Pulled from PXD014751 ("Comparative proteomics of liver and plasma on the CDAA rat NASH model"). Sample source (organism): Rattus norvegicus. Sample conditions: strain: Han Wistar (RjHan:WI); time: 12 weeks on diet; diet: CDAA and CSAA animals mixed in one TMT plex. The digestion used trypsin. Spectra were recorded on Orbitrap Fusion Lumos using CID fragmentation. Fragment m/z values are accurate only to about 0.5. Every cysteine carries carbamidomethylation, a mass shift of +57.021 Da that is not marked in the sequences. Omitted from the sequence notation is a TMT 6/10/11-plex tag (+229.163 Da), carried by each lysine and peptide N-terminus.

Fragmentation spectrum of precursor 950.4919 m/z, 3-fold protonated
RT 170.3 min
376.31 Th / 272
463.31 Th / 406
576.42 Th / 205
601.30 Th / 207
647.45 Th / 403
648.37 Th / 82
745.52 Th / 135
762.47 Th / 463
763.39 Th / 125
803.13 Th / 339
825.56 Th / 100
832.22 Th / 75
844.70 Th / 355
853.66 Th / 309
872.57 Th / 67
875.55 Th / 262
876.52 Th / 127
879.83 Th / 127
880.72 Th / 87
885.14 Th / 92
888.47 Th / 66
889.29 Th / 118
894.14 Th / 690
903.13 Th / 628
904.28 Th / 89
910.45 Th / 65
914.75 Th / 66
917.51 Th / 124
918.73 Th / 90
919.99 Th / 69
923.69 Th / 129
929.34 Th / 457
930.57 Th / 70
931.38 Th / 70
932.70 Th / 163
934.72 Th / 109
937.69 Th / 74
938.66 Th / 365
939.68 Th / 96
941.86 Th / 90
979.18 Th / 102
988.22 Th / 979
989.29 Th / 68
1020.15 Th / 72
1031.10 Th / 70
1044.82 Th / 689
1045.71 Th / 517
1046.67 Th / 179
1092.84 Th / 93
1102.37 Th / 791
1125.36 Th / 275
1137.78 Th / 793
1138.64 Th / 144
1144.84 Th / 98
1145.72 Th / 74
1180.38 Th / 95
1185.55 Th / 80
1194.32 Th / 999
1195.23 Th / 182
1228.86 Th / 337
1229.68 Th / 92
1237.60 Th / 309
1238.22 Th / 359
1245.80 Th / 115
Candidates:
  QQN[Deamidated]SHGGFSSTQDTVVALDALSK (possible, 60%)
  Q[Deamidated]QNSHGGFSSTQDTVVALDALSK (unlikely, 25%)
  QQ[Deamidated]NSHGGFSSTQDTVVALDALSK (unlikely, 10%)
Same sequence; the site is what is uncertain.
Precursor neutral mass: 2848.454 Da
Identified fragments, taking the likeliest candidate:
y1 376.31
y2 463.31
y3 576.42
y4 647.45
y5 762.47
y6 875.55
y8 1045.71
y9 1144.84
y10 1245.80
y20(2+) 1125.36
b3 601.30
b13(2+) 803.13
b14(2+) 853.66
b15(2+) 903.13
b17(2+) 988.22
b18(2+) 1044.82
b19(2+) 1102.37
b20(2+) 1137.78
b21(2+) 1194.32
b22(2+) 1237.60
b15-H2O(2+) 894.14
b17-H2O(2+) 979.18
b5 or y22-H2O(3+) 825.56
b21-NH3(2+) or b21-H2O(2+) 1185.55
y4 13C 648.37
y5 13C 763.39
y6 13C 876.52
y8 13C 1046.67
y9 13C 1145.72